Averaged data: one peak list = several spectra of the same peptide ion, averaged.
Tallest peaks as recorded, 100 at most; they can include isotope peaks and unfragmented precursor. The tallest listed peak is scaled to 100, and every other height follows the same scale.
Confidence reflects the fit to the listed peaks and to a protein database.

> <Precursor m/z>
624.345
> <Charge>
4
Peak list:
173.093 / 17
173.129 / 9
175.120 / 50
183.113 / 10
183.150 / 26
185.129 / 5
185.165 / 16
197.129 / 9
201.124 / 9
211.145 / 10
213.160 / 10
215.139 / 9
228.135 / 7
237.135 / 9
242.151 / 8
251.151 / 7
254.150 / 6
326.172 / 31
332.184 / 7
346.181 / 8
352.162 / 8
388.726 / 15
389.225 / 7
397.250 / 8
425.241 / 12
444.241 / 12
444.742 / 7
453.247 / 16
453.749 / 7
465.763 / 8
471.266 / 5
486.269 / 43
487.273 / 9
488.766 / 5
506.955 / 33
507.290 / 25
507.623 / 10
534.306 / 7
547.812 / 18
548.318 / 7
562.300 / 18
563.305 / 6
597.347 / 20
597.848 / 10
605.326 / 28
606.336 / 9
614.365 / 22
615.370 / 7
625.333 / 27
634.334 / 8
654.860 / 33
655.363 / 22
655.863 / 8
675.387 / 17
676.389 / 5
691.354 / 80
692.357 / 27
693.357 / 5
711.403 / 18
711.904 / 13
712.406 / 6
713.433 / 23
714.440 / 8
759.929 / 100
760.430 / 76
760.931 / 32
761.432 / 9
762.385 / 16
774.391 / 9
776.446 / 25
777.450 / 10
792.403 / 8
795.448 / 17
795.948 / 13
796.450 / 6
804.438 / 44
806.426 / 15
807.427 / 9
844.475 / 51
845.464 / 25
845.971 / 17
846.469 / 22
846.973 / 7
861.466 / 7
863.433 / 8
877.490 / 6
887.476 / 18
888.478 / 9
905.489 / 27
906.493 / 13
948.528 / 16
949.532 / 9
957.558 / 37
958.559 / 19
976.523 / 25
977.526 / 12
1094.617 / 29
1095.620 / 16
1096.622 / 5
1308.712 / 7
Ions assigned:
175.12: y1
486.27: y4
614.37: y5
713.43: y6
844.48: y7
957.56: y8
1094.62: y9
547.81: y9++
597.35: y10++
1308.71: y11
654.86: y11++
711.40: y12++
759.93: y13++
506.96: y13+++
795.45: y14++
201.12: b2
471.27: b4
634.33: b5
691.35: b6
346.18: b6++
804.44: b7
905.49: b8
453.25: b8++
976.52: b9
488.77: b9++
183.11: b2-H2O
887.48: b8-H2O
444.24: b8-H2O++
173.13: a2
606.34: a5
776.45: a7
877.49: a8
948.53: a9
173.09: internal TA
183.15: internal PI-CO
197.13: internal PV
211.15: internal PI
215.14: internal IT
237.14: internal VH
251.15: internal HL
326.17: internal PID
352.16: internal DVH
425.24: internal PIDV
562.30: internal PIDVH
675.39: internal PIDVHL
444.74: b8-H2O++ isotope
453.75: b8++ isotope
487.27: y4 isotope
507.29: y13+++ isotope
507.62: y13+++ 2nd isotope
548.32: y9++ isotope
563.31: internal PIDVH isotope
597.85: y10++ isotope
615.37: y5 isotope
655.36: y11++ isotope
655.86: y11++ 2nd isotope
676.39: internal PIDVHL isotope
692.36: b6 isotope
693.36: b6 2nd isotope
711.90: y12++ isotope
712.41: y12++ 2nd isotope
714.44: y6 isotope
760.43: y13++ isotope
760.93: y13++ 2nd isotope
761.43: y13++ 3rd isotope
777.45: a7 isotope
795.95: y14++ isotope
796.45: y14++ 2nd isotope
845.46: y7 isotope
846.47: y7 2nd isotope
888.48: b8-H2O isotope
906.49: b8 isotope
949.53: a9 isotope
958.56: y8 isotope
977.53: b9 isotope
1095.62: y9 isotope
1096.62: y9 2nd isotope
Ranked matches:
  SLRNYGITAPIDVHLMVKPVDR (prob. 99%)
Modifications: none
Elemental formula: C111H184N32O31S
Monoisotopic mass: 2493.3526 Da
Intensity explained: 85%
Bonds covered: 17 of 21
Protein: Ribulose-phosphate 3-epimerase (rpe, P0AG07)
Protein positions: 55-76
Protein's organism: Escherichia coli
Residues the ladder does not order: S1-L2, R3-N4, P19-D21

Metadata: Taxonomy: Escherichia coli. For these spectra the fragmentation method was HCD.